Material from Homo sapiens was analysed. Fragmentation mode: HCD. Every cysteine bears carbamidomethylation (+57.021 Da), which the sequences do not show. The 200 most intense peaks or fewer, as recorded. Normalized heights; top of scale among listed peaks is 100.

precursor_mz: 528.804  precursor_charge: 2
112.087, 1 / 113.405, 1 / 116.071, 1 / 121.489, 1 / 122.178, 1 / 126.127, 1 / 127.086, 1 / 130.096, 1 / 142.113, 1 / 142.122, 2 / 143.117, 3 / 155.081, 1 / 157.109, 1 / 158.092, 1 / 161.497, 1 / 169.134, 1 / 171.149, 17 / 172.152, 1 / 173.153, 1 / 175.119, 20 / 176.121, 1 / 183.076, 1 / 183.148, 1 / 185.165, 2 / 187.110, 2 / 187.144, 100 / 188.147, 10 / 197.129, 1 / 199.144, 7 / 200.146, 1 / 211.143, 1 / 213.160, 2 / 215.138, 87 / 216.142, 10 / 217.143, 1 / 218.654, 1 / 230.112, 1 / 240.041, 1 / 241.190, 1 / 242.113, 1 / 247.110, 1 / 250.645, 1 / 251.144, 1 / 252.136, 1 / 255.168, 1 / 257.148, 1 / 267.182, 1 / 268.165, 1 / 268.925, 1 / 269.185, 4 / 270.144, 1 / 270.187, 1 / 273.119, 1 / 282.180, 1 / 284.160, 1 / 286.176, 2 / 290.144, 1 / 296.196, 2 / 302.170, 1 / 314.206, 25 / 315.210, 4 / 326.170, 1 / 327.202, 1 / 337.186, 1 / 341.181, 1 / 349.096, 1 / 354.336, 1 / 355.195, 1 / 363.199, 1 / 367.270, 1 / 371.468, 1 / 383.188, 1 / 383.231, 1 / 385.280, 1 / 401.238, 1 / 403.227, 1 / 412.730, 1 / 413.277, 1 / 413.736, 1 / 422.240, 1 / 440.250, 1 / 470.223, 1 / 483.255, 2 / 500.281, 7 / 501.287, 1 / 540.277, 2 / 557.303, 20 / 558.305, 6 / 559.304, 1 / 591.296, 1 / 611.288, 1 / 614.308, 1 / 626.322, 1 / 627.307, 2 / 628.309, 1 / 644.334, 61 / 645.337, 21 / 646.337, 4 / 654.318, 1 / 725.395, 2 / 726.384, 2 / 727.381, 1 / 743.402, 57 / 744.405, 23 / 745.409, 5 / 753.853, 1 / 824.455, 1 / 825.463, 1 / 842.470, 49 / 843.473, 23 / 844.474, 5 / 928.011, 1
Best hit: TLVVSGPLDR
Reliability: secure, 99%
Share of listed intensity explained: 95%; Cleavages seen: 8 of 9; Protein: Protocadherin alpha-C2 (PCDHAC2, Q9Y5I4); Protein's organism: Homo sapiens; Measured neutral mass: 1055.593 Da; Residues the ladder does not order: T1-L2
Assignments:
| m/z | ion |
|---|---|
| 175.12 | y1 |
| 290.14 | y2 |
| 403.23 | y3 |
| 500.28 | y4 |
| 557.30 | y5 |
| 644.33 | y6 |
| 743.40 | y7 |
| 842.47 | y8 |
| 215.14 | b2 |
| 314.21 | b3 |
| 413.28 | b4 |
| 157.11 | y1-H2O |
| 158.09 | y1-NH3 |
| 273.12 | y2-NH3 |
| 483.26 | y4-NH3 |
| 540.28 | y5-NH3 |
| 626.32 | y6-H2O |
| 627.31 | y6-NH3 |
| 725.40 | y7-H2O |
| 363.20 | y7-H2O²⁺ |
| 824.46 | y8-H2O |
| 412.73 | y8-H2O²⁺ |
| 197.13 | b2-H2O |
| 296.20 | b3-H2O |
| 187.14 | a2 |
| 385.28 | a4 |
| 127.09 | GP-CO internal |
| 155.08 | GP internal |
| 171.15 | VV-CO internal |
| 183.15 | PL-CO internal |
| 185.17 | LV-CO internal |
| 199.14 | VV internal |
| 211.14 | PL internal |
| 213.16 | LV internal |
| 242.11 | SGP internal |
| 268.17 | GPL internal |
| 286.18 | VVS internal |
| 326.17 | PLD internal |
| 341.18 | VSGP internal |
| 355.20 | SGPL internal |
| 112.09 | imm(R-NH3) |
| 172.15 | VV-CO internal M+1 |
| 176.12 | y1 M+1 |
| 188.15 | a2 M+1 |
| 200.15 | VV internal M+1 |
| 216.14 | b2 M+1 |
| 217.14 | b2 M+2 |
| 315.21 | b3 M+1 |
| 501.29 | y4 M+1 |
| 558.31 | y5 M+1 |
| 559.30 | y5 M+2 |
| 628.31 | y6-NH3 M+1 |
| 645.34 | y6 M+1 |
| 646.34 | y6 M+2 |
| 744.41 | y7 M+1 |
| 745.41 | y7 M+2 |
| 843.47 | y8 M+1 |
| 844.47 | y8 M+2 |